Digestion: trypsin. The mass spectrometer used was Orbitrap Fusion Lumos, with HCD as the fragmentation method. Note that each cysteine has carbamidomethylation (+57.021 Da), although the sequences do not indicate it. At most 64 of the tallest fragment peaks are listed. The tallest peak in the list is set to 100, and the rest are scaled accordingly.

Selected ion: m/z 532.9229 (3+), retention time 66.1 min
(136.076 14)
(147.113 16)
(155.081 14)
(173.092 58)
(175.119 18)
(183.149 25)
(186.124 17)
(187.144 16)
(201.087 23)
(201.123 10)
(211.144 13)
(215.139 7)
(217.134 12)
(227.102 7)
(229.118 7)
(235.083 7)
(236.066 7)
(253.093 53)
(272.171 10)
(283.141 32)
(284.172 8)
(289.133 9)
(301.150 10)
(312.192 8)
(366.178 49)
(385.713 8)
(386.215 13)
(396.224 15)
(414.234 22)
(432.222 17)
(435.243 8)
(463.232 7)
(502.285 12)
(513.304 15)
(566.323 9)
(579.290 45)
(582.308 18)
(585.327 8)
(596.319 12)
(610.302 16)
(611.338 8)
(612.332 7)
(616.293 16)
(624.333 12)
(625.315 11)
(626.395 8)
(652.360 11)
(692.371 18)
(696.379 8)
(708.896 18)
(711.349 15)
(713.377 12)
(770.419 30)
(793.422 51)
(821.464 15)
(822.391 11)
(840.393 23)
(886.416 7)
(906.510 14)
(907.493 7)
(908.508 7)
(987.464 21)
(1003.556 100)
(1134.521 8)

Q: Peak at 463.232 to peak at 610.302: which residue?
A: The residue mass of phenylalanine (F) is 147.068, which matches the gap of 147.070.

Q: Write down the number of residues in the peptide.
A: A total of 12 residues.

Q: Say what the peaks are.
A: {"147.11": "y1 +K", "435.24": "y3 +CK", "582.31": "y4 +F", "711.35": "y5 +E", "840.39": "y6 +E", "987.46": "y7 +F", "1134.52": "y8 +F", "616.29": "y9++ +P", "253.09": "b2 +DH", "366.18": "b3 +I", "463.23": "b4 +P", "610.30": "b5 +F", "886.42": "b7 +FE", "283.14": "y4-NH3++", "822.39": "y6-H2O", "235.08": "b2-H2O"}

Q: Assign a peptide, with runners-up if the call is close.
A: DHIPFFEEFCKK [0.99]